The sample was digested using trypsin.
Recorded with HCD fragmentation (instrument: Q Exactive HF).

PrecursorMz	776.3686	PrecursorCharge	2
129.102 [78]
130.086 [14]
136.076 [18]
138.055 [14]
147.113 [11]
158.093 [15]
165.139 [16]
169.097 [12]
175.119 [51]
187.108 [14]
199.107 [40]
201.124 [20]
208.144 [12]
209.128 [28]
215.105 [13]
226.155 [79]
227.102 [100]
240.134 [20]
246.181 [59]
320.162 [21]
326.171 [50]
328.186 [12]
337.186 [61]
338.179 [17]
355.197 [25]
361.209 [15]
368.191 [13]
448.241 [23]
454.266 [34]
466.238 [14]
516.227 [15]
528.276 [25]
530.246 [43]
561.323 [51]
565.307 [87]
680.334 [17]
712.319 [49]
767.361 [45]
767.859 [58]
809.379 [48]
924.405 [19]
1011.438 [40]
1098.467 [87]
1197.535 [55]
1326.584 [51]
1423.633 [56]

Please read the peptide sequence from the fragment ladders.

The precursor sits at m/z 776.3686 with charge 2+, so the neutral mass is 1550.723 Da.

Beginning at water plus a proton (19.018), read the y ions from the C-terminus:
y1 175.119: +156.101 = R
y2 338.179: +163.060 = Y
y3 466.238: +128.059 = Q
y4 565.307: +99.069 = V
y5 680.334: +115.027 = D
y6 809.379: +129.045 = E
y7 924.405: +115.026 = D
y8 1011.438: +87.033 = S
y9 1098.467: +87.029 = S
y10 1197.535: +99.068 = V
y11 1326.584: +129.049 = E
y12 1423.633: +97.049 = P
Whole peptide (MH+) minus the last y ion: 128.10 = K

The b ions, taken from the N-terminus, build up from a proton (1.007):
b2 226.155: +225.148 = tentatively K + P, order unknown
b3 355.197: +129.042 = E
b4 454.266: +99.069 = V

The peptide that matches is KPEVSSDEDVQYR, with a calculated mass of 1550.721 Da.

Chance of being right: 0.99
What each peak is: y1 175.119; y2 338.179; y3 466.238; y4 565.307; y5 680.334; y6 809.379; y7 924.405; y8 1011.438; y9 1098.467; y10 1197.535; y11 1326.584; y12 1423.633; y12²⁺ 712.319; b2 226.155; b3 355.197; b4 454.266; y1-NH3 158.093; b2-H2O 208.144; b2-NH3 209.128; b3-H2O 337.186; parent-H2O²⁺ 767.361; parent-NH3²⁺ 767.859; int. VS-H2O 169.097; int. VS 187.108; int. PE-CO 199.107; int. PE 227.102; int. PEV 326.171; Y immonium 136.076